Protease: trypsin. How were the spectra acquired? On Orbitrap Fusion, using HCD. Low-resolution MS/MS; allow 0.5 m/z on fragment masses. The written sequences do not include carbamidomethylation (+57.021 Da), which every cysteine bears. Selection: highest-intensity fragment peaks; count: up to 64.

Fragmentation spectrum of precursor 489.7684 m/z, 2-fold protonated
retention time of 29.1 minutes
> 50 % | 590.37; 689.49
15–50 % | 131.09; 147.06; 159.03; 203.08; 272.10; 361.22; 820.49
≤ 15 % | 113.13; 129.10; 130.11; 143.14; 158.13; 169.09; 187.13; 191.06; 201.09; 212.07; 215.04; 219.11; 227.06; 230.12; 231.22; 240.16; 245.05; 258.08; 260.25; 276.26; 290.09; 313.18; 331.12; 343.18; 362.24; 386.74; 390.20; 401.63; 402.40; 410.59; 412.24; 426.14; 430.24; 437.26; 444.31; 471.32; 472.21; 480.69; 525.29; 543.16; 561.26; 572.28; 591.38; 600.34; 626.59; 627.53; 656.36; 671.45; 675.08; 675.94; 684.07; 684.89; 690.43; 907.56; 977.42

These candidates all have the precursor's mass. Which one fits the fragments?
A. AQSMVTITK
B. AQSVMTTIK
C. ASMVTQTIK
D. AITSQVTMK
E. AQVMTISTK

C. Compare the matched b and y ions: 6 for A, 6 for B, 11 for C, 3 for D and 4 for E.

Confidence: almost certain
Fragment assignments: 129.10 y1-H2O; 131.09 a2; 147.06 y1; 159.03 b2; 260.25 y2; 272.10 b3-H2O; 290.09 b3; 343.18 y3-H2O; 361.22 y3; 362.24 y3 iso1; 471.32 y4-H2O; 572.28 y5-H2O; 590.37 y5; 591.38 y5 iso1; 600.34 b6-H2O; 671.45 y6-H2O; 689.49 y6; 690.43 y6 iso1; 820.49 y7; 907.56 y8